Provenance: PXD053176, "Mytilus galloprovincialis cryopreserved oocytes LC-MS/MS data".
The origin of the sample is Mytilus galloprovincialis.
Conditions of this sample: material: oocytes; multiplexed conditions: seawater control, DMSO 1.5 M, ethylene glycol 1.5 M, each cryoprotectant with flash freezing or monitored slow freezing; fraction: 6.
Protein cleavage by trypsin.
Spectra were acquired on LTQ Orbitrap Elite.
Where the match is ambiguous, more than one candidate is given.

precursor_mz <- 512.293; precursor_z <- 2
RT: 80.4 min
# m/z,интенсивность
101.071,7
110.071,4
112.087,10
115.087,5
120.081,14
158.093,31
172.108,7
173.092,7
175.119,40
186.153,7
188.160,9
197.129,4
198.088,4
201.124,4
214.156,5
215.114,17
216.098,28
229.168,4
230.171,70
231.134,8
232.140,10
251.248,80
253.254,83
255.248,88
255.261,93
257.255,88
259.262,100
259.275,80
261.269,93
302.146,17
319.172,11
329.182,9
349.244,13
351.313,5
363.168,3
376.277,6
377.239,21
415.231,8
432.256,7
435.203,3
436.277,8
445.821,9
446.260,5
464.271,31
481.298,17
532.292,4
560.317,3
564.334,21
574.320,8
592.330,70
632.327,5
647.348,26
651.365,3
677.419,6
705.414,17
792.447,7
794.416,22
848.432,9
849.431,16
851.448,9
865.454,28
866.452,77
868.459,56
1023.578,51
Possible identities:
#1 [+229.1629]-FSQLSGR (prob. 99%)
Modifications: a TMT 6/10/11-plex tag on the N-terminus
Theoretical neutral mass: 1022.5712 Da
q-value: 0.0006
Protein match: Uncharacterized protein (MGAL_10B011262, A0A8B6BQZ3)
Position in protein: 5-11
Organism: Mytilus galloprovincialis
What each peak is: imm(Q) at 101.071, imm(R-NH3) at 112.087, imm(F) at 120.081, y1-NH3 at 158.093, y1 at 175.119, y2-NH3 at 215.114, intact tag at 230.171, y2 at 232.140, y3-NH3 at 302.146, y3 at 319.172, internal SQL at 329.182, a1 at 349.244, b1 at 377.239, y4-NH3 at 415.231, y4 at 432.256, a2 at 436.277, b2-H2O at 446.260, b2 at 464.271, y5 at 560.317, a3 at 564.334, b3-H2O at 574.320, b3 at 592.330, y6 at 647.348, a4 at 677.419, b4 at 705.414, b5 at 792.447, parent at 1023.578